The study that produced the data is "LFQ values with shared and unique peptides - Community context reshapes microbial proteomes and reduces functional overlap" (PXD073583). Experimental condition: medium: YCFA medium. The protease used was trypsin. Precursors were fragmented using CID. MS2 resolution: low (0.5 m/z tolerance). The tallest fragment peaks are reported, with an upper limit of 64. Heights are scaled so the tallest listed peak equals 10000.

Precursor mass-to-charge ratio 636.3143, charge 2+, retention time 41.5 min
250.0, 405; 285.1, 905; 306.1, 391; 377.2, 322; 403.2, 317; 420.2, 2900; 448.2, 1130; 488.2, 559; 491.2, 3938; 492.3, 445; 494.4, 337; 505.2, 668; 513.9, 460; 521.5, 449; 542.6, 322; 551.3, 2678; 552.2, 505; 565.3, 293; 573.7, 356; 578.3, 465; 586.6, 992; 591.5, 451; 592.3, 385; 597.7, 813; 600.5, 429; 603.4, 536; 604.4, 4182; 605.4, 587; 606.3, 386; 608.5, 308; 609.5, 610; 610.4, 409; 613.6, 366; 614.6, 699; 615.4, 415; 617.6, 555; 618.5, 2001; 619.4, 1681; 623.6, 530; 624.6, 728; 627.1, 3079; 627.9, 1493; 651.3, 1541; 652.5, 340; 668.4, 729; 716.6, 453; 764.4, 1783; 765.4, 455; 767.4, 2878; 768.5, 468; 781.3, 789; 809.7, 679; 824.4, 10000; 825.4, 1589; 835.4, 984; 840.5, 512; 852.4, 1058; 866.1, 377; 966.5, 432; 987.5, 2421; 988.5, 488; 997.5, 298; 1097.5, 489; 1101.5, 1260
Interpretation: VANYGYIANMR
Probability correct: 99%
Modified residues: none; Calculated mass: 1270.6128 Da; Precursor mass error: +0.9 ppm; Matched intensity: 72%; Cleavages seen: 9 of 10; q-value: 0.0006; Source protein: Glycosyl hydrolases family 43 (SAMN02745229_03705, A0A1M6EC94); Species: Butyrivibrio fibrisolvens; Precursor neutral mass: 1270.614 Da
Fragment ions: y2 (306.1); y3 (420.2); y4 (491.2); y5 (604.4); y6 (767.4); y7 (824.4); y8 (987.5); y8²⁺ (494.4); y9 (1101.5); y9²⁺ (551.3); b3 (285.1); b4 (448.2); b5 (505.2); b6 (668.4); b7 (781.3); b8 (852.4); b9 (966.5); b10 (1097.5); y3-NH3 (403.2); b5-NH3 (488.2); b6-NH3 (651.3); b7-NH3 (764.4); b8-NH3 (835.4); parent-H2O²⁺ (627.1); y4+i (492.3); y5+i (605.4); b6-NH3+i (652.5); b7-NH3+i (765.4); y6+i (768.5); y7+i (825.4); y8+i (988.5)